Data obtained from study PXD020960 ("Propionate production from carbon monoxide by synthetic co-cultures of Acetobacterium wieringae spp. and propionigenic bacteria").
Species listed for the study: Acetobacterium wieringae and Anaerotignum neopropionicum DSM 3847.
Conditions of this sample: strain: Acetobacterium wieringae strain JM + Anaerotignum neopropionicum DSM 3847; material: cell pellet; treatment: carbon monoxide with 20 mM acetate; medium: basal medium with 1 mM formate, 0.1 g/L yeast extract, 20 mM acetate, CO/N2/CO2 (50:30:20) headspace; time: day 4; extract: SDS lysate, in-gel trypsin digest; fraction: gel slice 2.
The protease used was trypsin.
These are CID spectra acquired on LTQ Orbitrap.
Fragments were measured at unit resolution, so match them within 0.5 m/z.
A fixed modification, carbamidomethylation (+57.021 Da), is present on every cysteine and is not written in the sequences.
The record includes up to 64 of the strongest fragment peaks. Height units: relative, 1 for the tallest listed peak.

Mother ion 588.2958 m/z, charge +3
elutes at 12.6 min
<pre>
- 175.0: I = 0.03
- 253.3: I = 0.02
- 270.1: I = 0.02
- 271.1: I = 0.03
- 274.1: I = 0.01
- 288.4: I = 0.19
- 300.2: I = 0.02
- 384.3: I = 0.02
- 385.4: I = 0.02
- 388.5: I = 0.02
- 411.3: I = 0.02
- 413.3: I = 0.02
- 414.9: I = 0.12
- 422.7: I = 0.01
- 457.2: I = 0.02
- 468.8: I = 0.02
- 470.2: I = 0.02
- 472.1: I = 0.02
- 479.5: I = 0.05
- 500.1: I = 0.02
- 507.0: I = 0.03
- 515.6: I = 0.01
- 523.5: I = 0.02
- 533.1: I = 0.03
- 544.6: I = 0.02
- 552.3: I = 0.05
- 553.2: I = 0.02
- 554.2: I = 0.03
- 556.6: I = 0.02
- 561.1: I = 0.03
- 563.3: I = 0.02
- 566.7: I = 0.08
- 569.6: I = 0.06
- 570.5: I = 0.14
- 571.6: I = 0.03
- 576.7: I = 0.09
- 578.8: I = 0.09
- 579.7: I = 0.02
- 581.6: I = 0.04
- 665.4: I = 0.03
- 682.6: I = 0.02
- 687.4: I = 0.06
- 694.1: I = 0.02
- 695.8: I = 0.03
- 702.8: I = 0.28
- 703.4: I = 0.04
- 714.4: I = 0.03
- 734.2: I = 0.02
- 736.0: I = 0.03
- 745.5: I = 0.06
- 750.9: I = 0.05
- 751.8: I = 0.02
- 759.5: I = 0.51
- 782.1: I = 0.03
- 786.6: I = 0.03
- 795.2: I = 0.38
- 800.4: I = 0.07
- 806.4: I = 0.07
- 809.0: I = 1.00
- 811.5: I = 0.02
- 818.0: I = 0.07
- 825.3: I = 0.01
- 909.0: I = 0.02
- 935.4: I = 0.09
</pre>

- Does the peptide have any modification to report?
  No, nothing to report.

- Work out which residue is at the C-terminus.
  Lysine (K)

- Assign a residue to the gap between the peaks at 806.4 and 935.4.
  A difference of 129.0 is observed; it matches glutamate (E), residue mass 129.0.

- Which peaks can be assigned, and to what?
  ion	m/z
y7++	414.9
y11++	665.4
b4	563.3
b6 +NE	806.4
b7 +E	935.4
b11++	702.8
b12++ +L	759.5
b13++ +V	809.0

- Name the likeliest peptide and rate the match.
  1) YNRENEESRPELVK (0.99)

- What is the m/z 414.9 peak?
  m/z 414.9 = y7++; the last 7 residues (SRPELVK), charge 2+.

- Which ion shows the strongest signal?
  At m/z 809.0: b13++, corresponding to the first 13 residues (YNRENEESRPELV), charge 2+.

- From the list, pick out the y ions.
  y7 and y11.